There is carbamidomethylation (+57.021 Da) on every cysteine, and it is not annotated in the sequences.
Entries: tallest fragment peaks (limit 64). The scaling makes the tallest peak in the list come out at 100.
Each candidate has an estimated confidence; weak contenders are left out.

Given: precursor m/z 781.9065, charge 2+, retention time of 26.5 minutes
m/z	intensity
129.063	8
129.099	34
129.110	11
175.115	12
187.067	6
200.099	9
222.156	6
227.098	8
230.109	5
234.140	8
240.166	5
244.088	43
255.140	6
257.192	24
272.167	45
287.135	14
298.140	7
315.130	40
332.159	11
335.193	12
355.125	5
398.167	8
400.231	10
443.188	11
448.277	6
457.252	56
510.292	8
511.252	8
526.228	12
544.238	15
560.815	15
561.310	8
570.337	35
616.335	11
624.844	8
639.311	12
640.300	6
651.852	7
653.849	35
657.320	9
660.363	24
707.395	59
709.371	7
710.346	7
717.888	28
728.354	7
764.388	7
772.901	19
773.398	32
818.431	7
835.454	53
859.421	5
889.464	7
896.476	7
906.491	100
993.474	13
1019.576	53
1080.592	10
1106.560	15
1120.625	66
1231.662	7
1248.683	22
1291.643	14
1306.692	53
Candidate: GADAQTLAQHLGQPR [99%]
Modified residues: none
Formula: C65H107N23O22
Calculated monoisotopic mass: 1561.7961 Da
Mass error: +1.5 ppm
Intensity explained: 66%
Bond coverage: 11 of 14
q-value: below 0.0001
Protein: Dihydrofolate synthase/folylpolyglutamate synthase (folC, A0A6L9JQM3)
Location: 372-386
Neutral mass: 1561.798 Da
Peaks accounted for:
129.063	8	unknown
129.099	34	unknown
129.110	11	unknown
175.115	12	unknown
187.067	6	int(AD)
200.099	9	int(AQ)
222.156	6	unknown
227.098	8	unknown
230.109	5	int(QT)
234.140	8	unknown
240.166	5	unknown
244.088	43	unknown
255.140	6	unknown
257.192	24	unknown
272.167	45	unknown
287.135	14	a4
298.140	7	unknown
315.130	40	b4
332.159	11	unknown
335.193	12	unknown
355.125	5	unknown
398.167	8	unknown
400.231	10	y3
443.188	11	b5
448.277	6	unknown
457.252	56	y4
510.292	8	y9++
511.252	8	unknown
526.228	12	b6-H2O
544.238	15	b6
560.815	15	y10++
561.310	8	y10++ M+1
570.337	35	y5
616.335	11	y11-NH3++
624.844	8	y11++
639.311	12	b7-H2O
640.300	6	b7-NH3
651.852	7	y12-NH3++
653.849	35	unknown
657.320	9	b7
660.363	24	y12++
707.395	59	y6
709.371	7	unknown
710.346	7	b8-H2O
717.888	28	unknown
728.354	7	b8
764.388	7	unknown
772.901	19	parent-H2O++
773.398	32	parent-NH3++
818.431	7	y7-NH3
835.454	53	y7
859.421	5	unknown
889.464	7	y8-NH3
896.476	7	unknown
906.491	100	y8
993.474	13	b10
1019.576	53	y9
1080.592	10	unknown
1106.560	15	b11
1120.625	66	y10
1231.662	7	y11-NH3
1248.683	22	y11
1291.643	14	b13
1306.692	53	unknown

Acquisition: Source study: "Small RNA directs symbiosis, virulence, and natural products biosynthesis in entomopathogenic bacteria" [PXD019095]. Source organism: Photorhabdus laumondii. Cleaved with trypsin. The spectra were recorded on Q Exactive.